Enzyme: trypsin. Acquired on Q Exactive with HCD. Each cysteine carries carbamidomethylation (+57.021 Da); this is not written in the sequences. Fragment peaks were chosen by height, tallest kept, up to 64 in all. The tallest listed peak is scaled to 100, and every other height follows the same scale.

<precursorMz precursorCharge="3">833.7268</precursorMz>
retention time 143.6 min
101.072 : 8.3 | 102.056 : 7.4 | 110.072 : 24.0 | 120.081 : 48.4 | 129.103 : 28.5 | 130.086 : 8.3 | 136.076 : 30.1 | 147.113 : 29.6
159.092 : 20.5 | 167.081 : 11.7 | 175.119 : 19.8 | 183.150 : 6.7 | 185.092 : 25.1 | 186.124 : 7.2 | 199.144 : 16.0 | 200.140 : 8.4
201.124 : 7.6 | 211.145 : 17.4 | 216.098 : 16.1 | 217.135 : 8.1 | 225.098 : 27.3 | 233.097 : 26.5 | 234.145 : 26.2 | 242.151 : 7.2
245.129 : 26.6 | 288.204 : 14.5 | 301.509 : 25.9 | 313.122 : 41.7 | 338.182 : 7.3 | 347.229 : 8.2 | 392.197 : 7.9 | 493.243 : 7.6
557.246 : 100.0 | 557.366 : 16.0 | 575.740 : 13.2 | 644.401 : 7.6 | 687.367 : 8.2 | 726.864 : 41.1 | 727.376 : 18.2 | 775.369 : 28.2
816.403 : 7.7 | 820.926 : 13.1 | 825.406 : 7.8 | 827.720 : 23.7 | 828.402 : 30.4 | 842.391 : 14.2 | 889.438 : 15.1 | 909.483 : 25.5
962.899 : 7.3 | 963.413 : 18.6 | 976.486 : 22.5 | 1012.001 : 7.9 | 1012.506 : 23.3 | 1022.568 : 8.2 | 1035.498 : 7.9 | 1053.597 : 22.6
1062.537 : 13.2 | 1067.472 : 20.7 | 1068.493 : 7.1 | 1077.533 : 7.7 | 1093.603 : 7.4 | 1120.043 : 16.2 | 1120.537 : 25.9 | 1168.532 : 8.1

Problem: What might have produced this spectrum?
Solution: EMDTASSHGPHMQDAFLSPLLSK (very high, 99%)

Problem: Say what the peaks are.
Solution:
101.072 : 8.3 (Imm-Q) | 102.056 : 7.4 (a1) | 110.072 : 24.0 (Imm-H) | 120.081 : 48.4 (Imm-F) | 129.103 : 28.5 (y1-H2O) | 130.086 : 8.3 (y1-NH3) | 136.076 : 30.1 (unknown) | 147.113 : 29.6 (y1)
159.092 : 20.5 (unknown) | 167.081 : 11.7 (unknown) | 175.119 : 19.8 (unknown) | 183.150 : 6.7 (unknown) | 185.092 : 25.1 (unknown) | 186.124 : 7.2 (unknown) | 199.144 : 16.0 (unknown) | 200.140 : 8.4 (unknown)
201.124 : 7.6 (unknown) | 211.145 : 17.4 (unknown) | 216.098 : 16.1 (unknown) | 217.135 : 8.1 (unknown) | 225.098 : 27.3 (unknown) | 233.097 : 26.5 (a2) | 234.145 : 26.2 (y2) | 242.151 : 7.2 (unknown)
245.129 : 26.6 (unknown) | 288.204 : 14.5 (unknown) | 301.509 : 25.9 (unknown) | 313.122 : 41.7 (unknown) | 338.182 : 7.3 (unknown) | 347.229 : 8.2 (y3) | 392.197 : 7.9 (unknown) | 493.243 : 7.6 (unknown)
557.246 : 100.0 (unknown) | 557.366 : 16.0 (y5) | 575.740 : 13.2 (b11^2) | 644.401 : 7.6 (y6) | 687.367 : 8.2 (unknown) | 726.864 : 41.1 (unknown) | 727.376 : 18.2 (unknown) | 775.369 : 28.2 (unknown)
816.403 : 7.7 (unknown) | 820.926 : 13.1 (y15^2) | 825.406 : 7.8 (unknown) | 827.720 : 23.7 (p-H2O^3) | 828.402 : 30.4 (unknown) | 842.391 : 14.2 (unknown) | 889.438 : 15.1 (unknown) | 909.483 : 25.5 (unknown)
962.899 : 7.3 (b18-H2O^2) | 963.413 : 18.6 (unknown) | 976.486 : 22.5 (y18^2) | 1012.001 : 7.9 (y19^2) | 1012.506 : 23.3 (unknown) | 1022.568 : 8.2 (unknown) | 1035.498 : 7.9 (unknown) | 1053.597 : 22.6 (unknown)
1062.537 : 13.2 (y20^2) | 1067.472 : 20.7 (unknown) | 1068.493 : 7.1 (unknown) | 1077.533 : 7.7 (unknown) | 1093.603 : 7.4 (unknown) | 1120.043 : 16.2 (y21^2) | 1120.537 : 25.9 (y21^2 M+1) | 1168.532 : 8.1 (b22-NH3^2)

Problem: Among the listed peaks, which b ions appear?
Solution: b11.